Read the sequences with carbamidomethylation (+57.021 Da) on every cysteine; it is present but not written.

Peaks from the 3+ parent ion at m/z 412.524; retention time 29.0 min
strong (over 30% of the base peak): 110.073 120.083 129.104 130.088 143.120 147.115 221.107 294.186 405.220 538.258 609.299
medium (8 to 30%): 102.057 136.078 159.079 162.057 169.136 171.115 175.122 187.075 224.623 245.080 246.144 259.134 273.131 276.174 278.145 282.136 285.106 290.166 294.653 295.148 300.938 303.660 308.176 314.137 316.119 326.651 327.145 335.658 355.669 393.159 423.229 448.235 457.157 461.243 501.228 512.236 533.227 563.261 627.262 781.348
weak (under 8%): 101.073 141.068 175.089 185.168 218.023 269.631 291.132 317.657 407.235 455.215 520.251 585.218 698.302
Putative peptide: GIHM[Oxidation]GDADEFK
Est. probability: 0.99
PTMs: oxidation on M4 | Monoisotopic mass: 1234.5288 Da | Intensity explained: 71% | Bond coverage: 9 of 10 | Protein's organism: Brochothrix thermosphacta | Neutral mass: 1234.550 Da
Matched peaks:
143.120	a2
294.186	y2
147.115	y1
538.258	y4
129.104	y1-H2O
120.083	imm. F
405.220	y3-H2O
110.073	imm. H
609.299	y5
130.088	y1-NH3
423.229	y3
627.262	b6
457.157	HM[Oxidation]GD internal
314.137	b6^2
308.176	b3
102.057	imm. E
245.080	DE internal
171.115	b2
512.236	b5
533.227	y9^2
501.228	y9-CH4SO^2
316.119	ADE internal
187.075	DA internal
781.348	y7
276.174	y2-H2O
285.106	HM[Oxidation] internal
159.079	DA-CO internal
448.235	b5-CH4SO
290.166	b3-H2O
520.251	y4-H2O
269.631	y4^2
455.215	b4
698.302	b7

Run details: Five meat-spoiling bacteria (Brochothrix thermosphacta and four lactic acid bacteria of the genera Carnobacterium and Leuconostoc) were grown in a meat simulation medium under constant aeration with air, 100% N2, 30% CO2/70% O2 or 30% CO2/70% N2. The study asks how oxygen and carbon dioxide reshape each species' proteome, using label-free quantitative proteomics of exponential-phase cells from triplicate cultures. Sample conditions: material: bacterial cells; medium: meat simulation medium; time: exponential growth phase. Proteins were proteolysed with trypsin. Note that the data were acquired on Q Exactive HF-X with HCD fragmentation.